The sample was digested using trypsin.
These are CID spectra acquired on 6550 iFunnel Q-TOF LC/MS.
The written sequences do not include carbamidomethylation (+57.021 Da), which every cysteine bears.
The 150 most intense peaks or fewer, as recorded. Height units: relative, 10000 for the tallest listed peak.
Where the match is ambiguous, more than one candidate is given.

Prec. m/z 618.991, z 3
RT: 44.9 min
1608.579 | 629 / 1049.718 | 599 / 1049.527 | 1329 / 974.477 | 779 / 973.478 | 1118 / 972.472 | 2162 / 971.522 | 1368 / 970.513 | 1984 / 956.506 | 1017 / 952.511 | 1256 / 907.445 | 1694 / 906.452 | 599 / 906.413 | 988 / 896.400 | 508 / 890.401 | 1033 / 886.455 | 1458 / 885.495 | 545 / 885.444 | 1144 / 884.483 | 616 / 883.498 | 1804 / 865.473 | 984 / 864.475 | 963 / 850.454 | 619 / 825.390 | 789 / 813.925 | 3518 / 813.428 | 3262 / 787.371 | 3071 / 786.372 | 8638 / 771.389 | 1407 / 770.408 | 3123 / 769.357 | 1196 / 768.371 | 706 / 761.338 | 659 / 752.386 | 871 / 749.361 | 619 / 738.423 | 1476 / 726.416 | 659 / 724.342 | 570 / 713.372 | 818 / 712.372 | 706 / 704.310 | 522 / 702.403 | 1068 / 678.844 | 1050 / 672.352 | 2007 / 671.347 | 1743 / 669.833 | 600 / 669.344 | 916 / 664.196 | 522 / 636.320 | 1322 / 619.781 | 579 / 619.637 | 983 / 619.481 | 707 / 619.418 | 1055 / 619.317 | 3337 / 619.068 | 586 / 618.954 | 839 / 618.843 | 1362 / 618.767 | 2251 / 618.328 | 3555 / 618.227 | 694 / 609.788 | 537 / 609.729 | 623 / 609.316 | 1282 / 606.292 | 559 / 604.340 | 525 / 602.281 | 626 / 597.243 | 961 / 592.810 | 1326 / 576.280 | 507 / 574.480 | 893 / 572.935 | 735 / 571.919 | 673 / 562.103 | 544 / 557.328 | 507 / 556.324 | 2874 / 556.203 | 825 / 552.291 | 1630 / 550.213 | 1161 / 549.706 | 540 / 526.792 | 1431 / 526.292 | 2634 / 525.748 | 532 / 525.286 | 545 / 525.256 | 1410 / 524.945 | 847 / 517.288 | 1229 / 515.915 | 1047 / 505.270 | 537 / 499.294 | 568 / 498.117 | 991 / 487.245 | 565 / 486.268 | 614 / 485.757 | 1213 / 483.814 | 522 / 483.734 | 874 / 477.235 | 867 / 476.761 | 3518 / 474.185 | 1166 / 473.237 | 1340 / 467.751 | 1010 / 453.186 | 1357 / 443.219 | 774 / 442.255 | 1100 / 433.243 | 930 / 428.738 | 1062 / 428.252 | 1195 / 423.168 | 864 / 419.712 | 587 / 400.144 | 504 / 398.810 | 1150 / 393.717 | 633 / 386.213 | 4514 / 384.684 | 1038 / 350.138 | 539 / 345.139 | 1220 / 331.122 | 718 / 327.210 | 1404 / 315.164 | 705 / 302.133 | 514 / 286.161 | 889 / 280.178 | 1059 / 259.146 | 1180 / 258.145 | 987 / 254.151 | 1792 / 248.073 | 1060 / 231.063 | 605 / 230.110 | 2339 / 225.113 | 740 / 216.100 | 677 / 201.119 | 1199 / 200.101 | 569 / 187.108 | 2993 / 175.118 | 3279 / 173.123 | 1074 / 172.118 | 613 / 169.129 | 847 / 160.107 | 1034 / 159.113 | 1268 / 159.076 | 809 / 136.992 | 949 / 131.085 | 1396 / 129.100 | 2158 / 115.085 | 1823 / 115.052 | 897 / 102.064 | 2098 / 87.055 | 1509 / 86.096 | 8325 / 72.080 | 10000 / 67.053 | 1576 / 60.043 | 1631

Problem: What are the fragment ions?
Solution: 60.04 [S immonium], 72.08 [V immonium], 86.10 [L/I immonium], 87.06 [N immonium], 115.05 [y1-H2O], 159.08 [b2], 159.11 [int(SV-CO)], 187.11 [int(SV)], 216.10 [b3], 230.11 [y2], 231.06 [int(DD)], 258.15 [int(EK)], 302.13 [int(SVD)], 315.16 [int(GEK)], 345.14 [b4], 384.68 [y7-H2O++], 386.21 [y3], 433.24 [b9-H2O++], 442.26 [b9++], 443.22 [y8++], 473.24 [b5], 476.76 [b10-H2O++], 485.76 [b10++], 499.29 [y4], 526.29 [b11-H2O++], 526.79 [b11-H2O++ M+1], 556.32 [y5], 557.33 [y5 M+1], 592.81 [b12++], 669.34 [b7], 669.83 [b14-H2O++], 671.35 [y6], 678.84 [b14++], 752.39 [b8-H2O], 768.37 [y7-H2O], 769.36 [y7-NH3], 770.41 [b8], 786.37 [y7], 787.37 [y7 M+1], 813.43 [b16++], 813.93 [b16++ M+1], 865.47 [b9-H2O], 883.50 [b9], 885.44 [y8], 952.51 [b10-H2O], 970.51 [b10], 971.52 [b10 M+1], 972.47 [y9], 973.48 [y9 M+1], 974.48 [y9 M+2]

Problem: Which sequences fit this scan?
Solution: TGGEKPVTISVDDGIRPN
Assignment confidence: 99%

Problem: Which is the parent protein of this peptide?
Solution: acetyl-CoA C-acyltransferase (L484_017921, W9RJR4, Morus notabilis), residues 252 to 269.